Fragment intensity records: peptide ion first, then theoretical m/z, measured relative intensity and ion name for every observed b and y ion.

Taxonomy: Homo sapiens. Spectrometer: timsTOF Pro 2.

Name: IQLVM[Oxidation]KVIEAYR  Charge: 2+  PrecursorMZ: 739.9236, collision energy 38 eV
```
242.150 -- 56 b2
355.234 -- 31 b3
409.219 -- 27 y3
454.302 -- 69 b4
651.346 -- 9 y5
878.509 -- 36 y7
1025.545 -- 34 y8
1124.613 -- 100 y9
1237.697 -- 17 y10
1365.756 -- 48 y11
```

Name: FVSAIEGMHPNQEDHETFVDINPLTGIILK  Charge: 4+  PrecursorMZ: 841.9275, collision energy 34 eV
```
247.144 -- 37 b2
334.176 -- 34 b3
379.263 -- 59 y7++
405.213 -- 61 b4
427.789 -- 73 y8++
484.811 -- 34 y9++
518.297 -- 90 b5
543.386 -- 56 y5
644.434 -- 57 y6
835.402 -- 27 b8
854.571 -- 13 y8
961.921 -- 54 b17++
963.023 -- 12 y17++
968.614 -- 48 y9
1081.698 -- 54 y10
1084.989 -- 100 b19++
1142.502 -- 62 b20++
1183.556 -- 99 b11
1196.725 -- 45 y11
1199.044 -- 56 b21++
1256.066 -- 27 b22++
1265.651 -- 44 y22++
1295.793 -- 15 y12
1442.862 -- 26 y13
```

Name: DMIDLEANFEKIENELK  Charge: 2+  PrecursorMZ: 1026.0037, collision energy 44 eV
```
260.197 -- 62 y2
475.186 -- 100 b4
632.325 -- 27 y5
717.312 -- 55 b6
745.409 -- 74 y6
788.349 -- 33 b7
873.504 -- 14 y7
1049.461 -- 47 b9
1149.615 -- 17 y9
1263.658 -- 27 y10
1334.695 -- 27 y11
1419.682 -- 13 b12
1548.725 -- 54 b13
1576.822 -- 14 y13
1662.768 -- 38 b14
1691.849 -- 54 y14
```

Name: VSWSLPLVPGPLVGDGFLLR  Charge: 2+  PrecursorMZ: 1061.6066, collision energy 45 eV
```
460.219 -- 100 b4
573.303 -- 80 b5
605.377 -- 30 y5
670.356 -- 67 b6
777.425 -- 38 y7
882.508 -- 68 b8
1240.705 -- 58 y12
1339.773 -- 16 y13
1549.910 -- 46 y15
```

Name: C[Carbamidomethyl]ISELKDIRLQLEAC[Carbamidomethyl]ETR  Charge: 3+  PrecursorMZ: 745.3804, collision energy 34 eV
```
274.122 -- 42 b2
276.167 -- 61 y2
361.154 -- 80 b3
490.197 -- 18 b4
558.298 -- 11 b9++
560.277 -- 27 y9++
565.240 -- 26 y4
603.281 -- 31 b5
636.277 -- 36 y5
638.327 -- 49 y10++
694.869 -- 100 y11++
731.376 -- 54 b6
752.383 -- 30 y12++
765.320 -- 59 y6
816.430 -- 44 y13++
846.403 -- 41 b7
872.972 -- 31 y14++
878.404 -- 27 y7
915.466 -- 67 b15++
937.494 -- 29 y15++
979.987 -- 58 b16++
981.010 -- 91 y16++
1037.552 -- 12 y17++
```

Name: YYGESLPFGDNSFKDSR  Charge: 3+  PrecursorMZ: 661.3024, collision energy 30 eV
```
262.151 -- 100 y2
586.770 -- 90 y10++
635.297 -- 49 y11++
691.839 -- 16 y12++
810.367 -- 69 b7
828.387 -- 43 y15++
853.416 -- 36 y7
1025.465 -- 16 y9
1269.586 -- 20 y11
```

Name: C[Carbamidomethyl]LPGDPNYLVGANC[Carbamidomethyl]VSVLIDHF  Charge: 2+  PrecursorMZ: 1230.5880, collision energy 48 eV
```
418.172 -- 100 y3
531.256 -- 17 y4
543.223 -- 22 b5
644.340 -- 17 y5
917.382 -- 37 b8
1030.466 -- 61 b9
1274.620 -- 34 y11
1331.641 -- 37 y12
```

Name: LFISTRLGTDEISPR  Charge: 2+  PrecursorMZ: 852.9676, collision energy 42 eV
```
261.160 -- 86 b2
359.204 -- 17 y3
374.244 -- 55 b3
461.276 -- 36 b4
472.288 -- 100 y4
601.330 -- 100 y5
718.425 -- 19 b6
831.509 -- 19 b7
1104.605 -- 79 b10
1233.647 -- 17 b11
1346.731 -- 47 b12
1433.763 -- 38 b13
```

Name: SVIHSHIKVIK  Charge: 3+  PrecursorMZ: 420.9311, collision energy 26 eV
```
260.197 -- 36 y2
300.192 -- 18 b3
359.265 -- 21 y3
369.255 -- 61 y6++
412.771 -- 8 y7++
437.251 -- 40 b4
451.764 -- 36 b8++
481.301 -- 100 y8++
487.360 -- 52 y4
501.298 -- 22 b9++
524.283 -- 45 b5
537.843 -- 54 y9++
600.444 -- 36 y5
661.342 -- 8 b6
737.503 -- 40 y6
774.426 -- 29 b7
824.535 -- 35 y7
961.594 -- 30 y8
```